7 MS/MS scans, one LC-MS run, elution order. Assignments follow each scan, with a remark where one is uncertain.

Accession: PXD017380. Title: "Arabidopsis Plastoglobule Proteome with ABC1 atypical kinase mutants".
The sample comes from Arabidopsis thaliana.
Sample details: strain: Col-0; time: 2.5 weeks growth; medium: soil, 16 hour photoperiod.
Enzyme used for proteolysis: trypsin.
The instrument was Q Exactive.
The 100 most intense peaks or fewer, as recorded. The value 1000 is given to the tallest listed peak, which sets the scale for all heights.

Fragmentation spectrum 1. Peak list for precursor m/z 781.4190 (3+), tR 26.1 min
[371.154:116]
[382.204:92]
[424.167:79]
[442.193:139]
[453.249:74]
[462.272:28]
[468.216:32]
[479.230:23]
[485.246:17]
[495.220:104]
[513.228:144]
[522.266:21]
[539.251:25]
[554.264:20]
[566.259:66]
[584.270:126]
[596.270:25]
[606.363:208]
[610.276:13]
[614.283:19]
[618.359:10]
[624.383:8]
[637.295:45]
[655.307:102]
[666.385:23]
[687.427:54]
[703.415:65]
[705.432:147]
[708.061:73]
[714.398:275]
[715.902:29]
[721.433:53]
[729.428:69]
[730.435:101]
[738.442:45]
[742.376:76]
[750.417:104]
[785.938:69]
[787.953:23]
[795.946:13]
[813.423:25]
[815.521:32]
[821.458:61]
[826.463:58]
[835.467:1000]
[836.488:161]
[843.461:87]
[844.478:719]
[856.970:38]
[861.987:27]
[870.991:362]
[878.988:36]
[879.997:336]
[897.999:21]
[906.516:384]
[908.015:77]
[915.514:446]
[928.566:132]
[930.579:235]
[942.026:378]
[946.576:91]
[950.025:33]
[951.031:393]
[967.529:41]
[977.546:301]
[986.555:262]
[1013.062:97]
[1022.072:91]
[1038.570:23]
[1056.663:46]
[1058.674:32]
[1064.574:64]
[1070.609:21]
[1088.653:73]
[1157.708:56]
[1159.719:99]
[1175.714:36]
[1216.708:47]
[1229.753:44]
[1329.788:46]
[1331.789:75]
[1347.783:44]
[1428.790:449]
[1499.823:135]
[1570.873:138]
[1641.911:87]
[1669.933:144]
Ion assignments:
* 705.43 = y7
* 946.58 = y9 +P(ox)K
* 1175.71 = y11 +TK
* 1347.78 = y13 +TA
* 738.44 = y15 2+ +GA
* 795.95 = y16 2+ +D
* 844.48 = y17 2+ +P
* 880.00 = y18 2+ +A
* 915.51 = y19 2+ +A
* 951.03 = y20 2+ +A
* 986.56 = y21 2+ +A
* 1022.07 = y22 2+ +A
* 1070.61 = y23 2+ +P
* 371.15 = b4
* 442.19 = b5 +A
* 513.23 = b6 +A
* 584.27 = b7 +A
* 655.31 = b8 +A
* 1157.71 = y11-H2O
* 1229.75 = y12-NH3
* 1329.79 = y13-H2O
* 729.43 = y15-H2O 2+
* 1669.93 = y17-H2O
* 835.47 = y17-H2O 2+
* 870.99 = y18-H2O 2+
* 906.52 = y19-H2O 2+
* 942.03 = y20-H2O 2+
* 977.55 = y21-H2O 2+
* 1013.06 = y22-H2O 2+
* 495.22 = b6-H2O
* 566.26 = b7-H2O
* 637.30 = b8-H2O
* 453.25 = int PAAAAA
* 462.27 = int PPPIG
Matches:
1) DSPAAAAAPDGATATKP(ox)KPPPIGPK (prob. 25%)
2) DSPAAAAAPDGATATKPKPP(ox)PIGPK (prob. 15%)
3) DSPAAAAAPDGATATKPKPPP(ox)IGPK (prob. 15%)
4) DSPAAAAAPDGATATKPKPPPIGP(ox)K (prob. 15%)
The fragments leave the site open.
Precursor neutral mass: 2341.235 Da

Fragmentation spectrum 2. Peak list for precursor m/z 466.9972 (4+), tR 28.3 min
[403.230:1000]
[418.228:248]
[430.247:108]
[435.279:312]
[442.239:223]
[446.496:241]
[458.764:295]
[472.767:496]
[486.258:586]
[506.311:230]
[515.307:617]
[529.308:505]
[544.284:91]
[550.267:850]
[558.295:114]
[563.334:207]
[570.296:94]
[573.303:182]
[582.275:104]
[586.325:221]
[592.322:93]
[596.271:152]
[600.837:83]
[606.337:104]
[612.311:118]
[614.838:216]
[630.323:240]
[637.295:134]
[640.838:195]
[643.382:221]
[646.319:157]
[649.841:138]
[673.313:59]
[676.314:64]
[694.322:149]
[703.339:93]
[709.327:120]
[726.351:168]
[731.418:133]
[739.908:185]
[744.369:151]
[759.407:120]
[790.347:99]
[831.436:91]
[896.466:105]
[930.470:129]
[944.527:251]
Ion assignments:
* 403.23 = y3 +DLR
* 550.27 = y4 +M(ox)
* 637.30 = y5 +S
* 694.32 = y6 +G
* 643.38 = b5
* 944.53 = b8 +PFG
* 472.77 = b8 2+
* 529.31 = b9 2+ +I
* 586.33 = b10 2+ +N
* 614.84 = b11 2+ +G
* 573.30 = y5-CH4SO
* 630.32 = y6-CH4SO
* 676.31 = y6-H2O
* 744.37 = y7-CH4SO
* 790.35 = y7-H2O
* 606.34 = b11-NH3 2+
* 649.84 = b12-NH3 2+
* 430.25 = int K(cam)PF
Matches:
1) IKTDK(cam)PFGINGSM(ox)DLR (prob. 15%)
2) IK(cam)TDKPFGINGSM(ox)DLR (prob. 15%)
The fragments leave the site open.
Precursor neutral mass: 1863.960 Da

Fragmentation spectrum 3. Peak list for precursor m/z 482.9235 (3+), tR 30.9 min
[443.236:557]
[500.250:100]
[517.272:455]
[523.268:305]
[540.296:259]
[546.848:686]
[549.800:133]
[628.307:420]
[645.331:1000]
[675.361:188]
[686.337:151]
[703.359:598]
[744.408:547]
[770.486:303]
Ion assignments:
* 517.27 = y4
* 645.33 = y5 +Q
* 744.41 = y6 +V
* 443.24 = b3 +K(cam)AW
* 540.30 = b4 +P
* 703.36 = b5 +Y
* 500.25 = y4-NH3
* 628.31 = y5-NH3
* 523.27 = b4-NH3
* 686.34 = b5-NH3
* 675.36 = a5
Matches:
1) K(cam)AWPYVQNDLR (prob. 60%)
2) (cam)-KAWPYVQNDLR (prob. 10%)
The fragments leave the site open.
Precursor neutral mass: 1445.749 Da

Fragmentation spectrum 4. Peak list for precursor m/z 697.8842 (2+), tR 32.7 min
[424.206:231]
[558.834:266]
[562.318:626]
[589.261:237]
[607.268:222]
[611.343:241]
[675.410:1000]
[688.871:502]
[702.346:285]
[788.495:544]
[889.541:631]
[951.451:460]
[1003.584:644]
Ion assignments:
* 562.32 = y5
* 675.41 = y6 +I
* 788.50 = y7 +I
* 889.54 = y8 +T
* 1003.58 = y9 +N
* 558.83 = y10 2+ +L
* 607.27 = b5
* 589.26 = b5-H2O
* 702.35 = b6-H2O
* 688.87 = p-H2O 2+
Matches:
1) YDLNTIISSKP(ox)K (prob. 70%)
Precursor neutral mass: 1393.754 Da

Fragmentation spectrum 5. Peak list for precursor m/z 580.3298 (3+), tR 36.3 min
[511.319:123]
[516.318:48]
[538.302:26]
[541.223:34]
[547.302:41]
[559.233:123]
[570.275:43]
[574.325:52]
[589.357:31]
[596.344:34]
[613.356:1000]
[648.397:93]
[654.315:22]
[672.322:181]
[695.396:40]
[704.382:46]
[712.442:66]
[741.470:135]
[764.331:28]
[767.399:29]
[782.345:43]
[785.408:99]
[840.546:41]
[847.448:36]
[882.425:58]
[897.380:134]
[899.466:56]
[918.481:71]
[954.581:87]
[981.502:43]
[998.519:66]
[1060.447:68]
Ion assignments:
* 516.32 = y4
* 613.36 = y5 +P
* 741.47 = y6 +K
* 840.55 = y7 +V
* 954.58 = y8 +N
* 648.40 = y11 2+ +DII
* 712.44 = y12 2+ +K
* 559.23 = b5
* 672.32 = b6 +I
* 785.41 = b7 +I
* 899.47 = b8 +N
* 998.52 = b9 +V
* 596.34 = y5-NH3
* 541.22 = b5-H2O
* 654.32 = b6-H2O
* 767.40 = b7-H2O
* 882.43 = b8-NH3
* 981.50 = b9-NH3
* 574.33 = p-H2O 3+
Matches:
1) ES(fo)AKDIINVKPLIDR (prob. 50%)
2) (fo)-ESAKDIINVKPLIDR (prob. 40%)
The fragments leave the site open.
Precursor neutral mass: 1737.968 Da

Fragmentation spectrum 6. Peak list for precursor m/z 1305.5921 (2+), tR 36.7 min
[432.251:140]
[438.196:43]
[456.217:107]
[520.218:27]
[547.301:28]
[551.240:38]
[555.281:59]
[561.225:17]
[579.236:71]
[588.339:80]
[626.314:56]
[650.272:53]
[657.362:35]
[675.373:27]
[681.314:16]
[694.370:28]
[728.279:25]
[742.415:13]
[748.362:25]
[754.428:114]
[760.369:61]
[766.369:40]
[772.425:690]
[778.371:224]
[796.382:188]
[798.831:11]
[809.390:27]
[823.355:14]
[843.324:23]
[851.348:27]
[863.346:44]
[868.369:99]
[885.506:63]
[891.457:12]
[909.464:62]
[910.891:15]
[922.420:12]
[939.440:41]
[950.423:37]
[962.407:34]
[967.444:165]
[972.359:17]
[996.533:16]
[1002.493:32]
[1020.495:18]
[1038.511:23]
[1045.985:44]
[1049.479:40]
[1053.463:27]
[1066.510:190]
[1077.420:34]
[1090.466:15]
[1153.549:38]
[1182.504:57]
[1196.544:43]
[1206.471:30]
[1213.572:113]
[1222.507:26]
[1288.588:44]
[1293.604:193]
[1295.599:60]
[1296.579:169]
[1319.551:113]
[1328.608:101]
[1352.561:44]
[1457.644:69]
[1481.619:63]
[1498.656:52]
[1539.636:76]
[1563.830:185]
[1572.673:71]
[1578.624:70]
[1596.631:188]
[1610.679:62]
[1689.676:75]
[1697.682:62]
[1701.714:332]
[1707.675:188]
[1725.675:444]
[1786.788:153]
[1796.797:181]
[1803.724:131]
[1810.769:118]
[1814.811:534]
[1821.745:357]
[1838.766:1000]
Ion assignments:
* 432.25 = y4
* 588.34 = y6 +GV
* 675.37 = y7 +S
* 772.43 = y8 +P
* 885.51 = y9 +I
* 1038.51 = y10 +E(al)
* 1153.55 = y11 +D
* 1045.99 = y19 2+
* 520.22 = b5
* 868.37 = b8 +PHN
* 967.44 = b9 +V
* 1066.51 = b10 +V
* 1213.57 = b11 +F
* 1328.61 = b12 +D
* 1457.64 = b13 +E
* 1572.67 = b14 +D
* 1725.68 = b15 +E(al)
* 863.35 = b15 2+
* 1838.77 = b16 +I
* 657.36 = y7-H2O
* 754.43 = y8-H2O
* 1020.50 = y10-H2O
* 851.35 = b8-NH3
* 950.42 = b9-NH3
* 1049.48 = b10-NH3
* 1196.54 = b11-NH3
* 1707.68 = b15-H2O
* 1821.75 = b16-NH3
* 910.89 = b16-H2O 2+
* 1697.68 = a15
* 1810.77 = a16
* 1296.58 = p-H2O 2+
* 547.30 = int PHNVV
* 555.28 = int PSGVDV
* 694.37 = int PHNVVF
Matches:
1) NNAGYPHNVVFDEDEIPSGVDVAK with an aluminium ion in place of three protons (+23.958 Da) (unlocalised) (prob. 90%)
From protein: Plastocyanin major isoform, chloroplastic (DRT112, P42699)
Precursor neutral mass: 2609.170 Da

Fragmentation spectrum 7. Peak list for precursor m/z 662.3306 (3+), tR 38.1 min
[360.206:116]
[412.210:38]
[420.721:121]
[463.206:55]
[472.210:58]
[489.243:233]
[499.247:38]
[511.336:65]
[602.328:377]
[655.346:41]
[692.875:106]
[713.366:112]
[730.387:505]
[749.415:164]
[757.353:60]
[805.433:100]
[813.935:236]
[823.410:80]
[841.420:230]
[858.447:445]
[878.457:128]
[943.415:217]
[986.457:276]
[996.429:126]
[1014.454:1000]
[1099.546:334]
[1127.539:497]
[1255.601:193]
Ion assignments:
* 489.24 = y4
* 602.33 = y5 +L
* 730.39 = y6 +Q
* 858.45 = y7 +Q
* 692.88 = y12 2+
* 749.42 = y13 2+ +L
* 813.94 = y14 2+ +E
* 878.46 = y15 2+ +E
* 757.35 = b6
* 943.42 = b8 +EG
* 472.21 = b8 2+
* 1014.45 = b9 +A
* 1127.54 = b10 +I
* 1255.60 = b11 +Q
* 713.37 = y6-NH3
* 841.42 = y7-NH3
* 420.72 = y7-H2O 2+
* 463.21 = b8-H2O 2+
* 986.46 = a9
* 1099.55 = a10
Matches:
1) NS(fo)EELREGAIQQLENAR (prob. 70%)
2) (fo)-NSEELREGAIQQLENAR (prob. 20%)
The fragments leave the site open.
From protein: ATP synthase subunit b, chloroplastic (atpF, P56759)
Precursor neutral mass: 1983.970 Da